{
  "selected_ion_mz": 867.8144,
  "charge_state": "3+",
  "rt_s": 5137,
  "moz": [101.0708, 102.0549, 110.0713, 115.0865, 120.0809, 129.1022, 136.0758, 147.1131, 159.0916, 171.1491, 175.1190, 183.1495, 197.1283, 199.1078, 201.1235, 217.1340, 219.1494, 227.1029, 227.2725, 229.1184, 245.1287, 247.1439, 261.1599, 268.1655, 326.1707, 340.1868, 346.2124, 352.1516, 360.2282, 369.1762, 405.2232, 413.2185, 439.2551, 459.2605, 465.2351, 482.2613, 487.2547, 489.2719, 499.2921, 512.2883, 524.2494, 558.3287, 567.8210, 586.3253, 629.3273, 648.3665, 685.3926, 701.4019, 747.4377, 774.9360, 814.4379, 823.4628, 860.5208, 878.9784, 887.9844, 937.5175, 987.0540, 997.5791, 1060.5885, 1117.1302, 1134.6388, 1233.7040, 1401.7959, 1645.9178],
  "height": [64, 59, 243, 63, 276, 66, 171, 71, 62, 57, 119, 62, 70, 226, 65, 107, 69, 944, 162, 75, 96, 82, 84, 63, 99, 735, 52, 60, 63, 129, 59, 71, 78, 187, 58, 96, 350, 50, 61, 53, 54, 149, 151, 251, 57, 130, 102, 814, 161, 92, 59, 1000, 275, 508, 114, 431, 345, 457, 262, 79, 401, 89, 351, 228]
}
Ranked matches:
* (carb)-VPELFVVEPFPAVHHLVSTITAR, tentative, 45%
Neutral mass: 2600.421 Da
Annotated peaks: 175.1190 = y1+, 648.3665 = y6+, 747.4377 = y7+, 860.5208 = y8+, 997.5791 = y9+, 499.2921 = y9++, 1134.6388 = y10+, 567.8210 = y10++, 1233.7040 = y11+, 1401.7959 = y13+, 701.4019 = y13++, 774.9360 = y14++, 1645.9178 = y15+, 823.4628 = y15++, 887.9844 = y16++, 937.5175 = y17++, 987.0540 = y18++, 1060.5885 = y19++, 1117.1302 = y20++, 369.1762 = b3+, 482.2613 = b4+, 629.3273 = b5+, 878.9784 = y16-H2O++, 115.0865 = a1+, 199.1078 = PE-CO internal, 201.1235 = VE-CO internal, 217.1340 = PF-CO internal, 219.1494 = FV-CO internal, 227.1029 = PE internal, 229.1184 = VE internal, 245.1287 = PF internal, 247.1439 = FV internal, 261.1599 = LF internal, 268.1655 = PAV internal, 326.1707 = VEP internal, 340.1868 = PEL internal, 346.2124 = FVV internal, 360.2282 = LFV internal, 405.2232 = PAVH internal, 413.2185 = PFPA internal, 487.2547 = PELF internal, 489.2719 = ELFV internal, 512.2883 = PFPAV internal, 586.3253 = PELFV internal, 685.3926 = PELFVV internal, 102.0549 = Imm-E, 110.0713 = Imm-H, 120.0809 = Imm-F

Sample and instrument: Enzymatic digestion was performed using trypsin. Dissociation method: HCD.